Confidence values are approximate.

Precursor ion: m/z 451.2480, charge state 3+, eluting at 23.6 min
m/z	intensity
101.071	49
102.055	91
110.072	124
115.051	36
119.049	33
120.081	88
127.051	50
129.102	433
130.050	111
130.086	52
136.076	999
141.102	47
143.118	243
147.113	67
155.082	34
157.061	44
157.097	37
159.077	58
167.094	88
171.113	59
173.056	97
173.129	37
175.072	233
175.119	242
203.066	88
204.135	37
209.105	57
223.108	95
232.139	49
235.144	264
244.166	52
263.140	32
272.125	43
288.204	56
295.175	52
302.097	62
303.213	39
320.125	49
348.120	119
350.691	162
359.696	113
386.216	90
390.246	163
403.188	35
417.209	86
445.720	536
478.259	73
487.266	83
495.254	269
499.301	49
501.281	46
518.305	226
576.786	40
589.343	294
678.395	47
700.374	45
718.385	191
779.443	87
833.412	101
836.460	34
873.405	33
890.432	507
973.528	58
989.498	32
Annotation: 175.119 [y1], 288.204 [y2], 678.395 [y6], 779.443 [y7], 973.528 [y8], 487.266 [y8++], 171.113 [b2], 478.259 [y8-H2O++], 143.118 [a2], 110.072 [imm. H], 120.081 [imm. F]
Putative peptide: AVAHH[+57.0215]TTAAFIR, possible

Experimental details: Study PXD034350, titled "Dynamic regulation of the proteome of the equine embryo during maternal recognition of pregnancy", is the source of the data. The sample comes from Equus caballus. Recorded for this sample: material: embryo (conceptus). Digested with trypsin. Spectra were recorded on Q Exactive HF using HCD fragmentation.